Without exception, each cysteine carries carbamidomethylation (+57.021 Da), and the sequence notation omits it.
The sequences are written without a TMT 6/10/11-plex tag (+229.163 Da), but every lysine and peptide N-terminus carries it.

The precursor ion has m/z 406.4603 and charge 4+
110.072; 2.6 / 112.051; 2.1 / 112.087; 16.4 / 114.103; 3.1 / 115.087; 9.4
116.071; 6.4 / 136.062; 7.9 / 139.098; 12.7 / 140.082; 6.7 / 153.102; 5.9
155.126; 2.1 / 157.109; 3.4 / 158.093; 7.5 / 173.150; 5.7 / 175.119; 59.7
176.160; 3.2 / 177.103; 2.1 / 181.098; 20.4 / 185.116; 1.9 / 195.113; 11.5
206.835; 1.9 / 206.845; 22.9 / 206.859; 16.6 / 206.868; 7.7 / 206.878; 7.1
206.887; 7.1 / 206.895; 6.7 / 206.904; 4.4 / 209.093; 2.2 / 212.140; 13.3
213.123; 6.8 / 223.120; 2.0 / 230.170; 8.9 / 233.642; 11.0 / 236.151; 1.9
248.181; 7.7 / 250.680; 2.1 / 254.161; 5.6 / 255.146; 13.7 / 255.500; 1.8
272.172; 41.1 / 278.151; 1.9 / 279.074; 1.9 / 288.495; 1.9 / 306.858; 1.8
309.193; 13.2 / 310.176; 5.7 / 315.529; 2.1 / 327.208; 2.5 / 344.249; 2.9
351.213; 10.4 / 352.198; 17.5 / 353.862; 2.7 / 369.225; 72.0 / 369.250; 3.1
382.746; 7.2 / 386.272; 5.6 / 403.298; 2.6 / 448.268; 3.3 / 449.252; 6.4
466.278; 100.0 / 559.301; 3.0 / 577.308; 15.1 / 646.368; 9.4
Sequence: RRRT[+79.9663]PT[+79.9663]PPPR
P(correct): 99%
PTMs: phosphorylation on T4 and phosphorylation on T6 | Error: -3.0 ppm | Share of listed intensity explained: 60% | Protein match: Serine/arginine repetitive matrix protein 1 (SRRM1, Q8IYB3) | Protein positions: 569-578 | Taxon: Homo sapiens | Precursor neutral mass: 1621.812 Da | Order not shown by the fragments: R2-T6
Assigned peaks:
m/z 112.087: immonium R-NH3
m/z 157.109: y1-H2O
m/z 158.093: y1-NH3
m/z 175.119: y1
m/z 185.116: y3(2+)
m/z 195.113: internal PP
m/z 230.170: tag ion
m/z 233.642: y4(2+)
m/z 254.161: y2-H2O
m/z 255.146: y2-NH3
m/z 272.172: y2
m/z 279.074: internal T[+79.9663]P
m/z 351.213: y3-H2O
m/z 352.198: y3-NH3
m/z 369.225: y3
m/z 386.272: b1
m/z 448.268: y4-H2O
m/z 449.252: y4-NH3
m/z 466.278: y4
m/z 646.368: y6-H3PO4

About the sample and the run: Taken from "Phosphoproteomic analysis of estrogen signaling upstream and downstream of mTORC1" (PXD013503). The sample analysed here came from Homo sapiens. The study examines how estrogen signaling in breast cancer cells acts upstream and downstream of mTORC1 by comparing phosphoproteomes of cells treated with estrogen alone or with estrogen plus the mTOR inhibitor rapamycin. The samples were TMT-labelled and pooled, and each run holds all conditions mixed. Recorded for this sample: strain: MCF-7; material: cells; mixed conditions: estrogen; estrogen plus rapamycin. Data were collected on Q Exactive.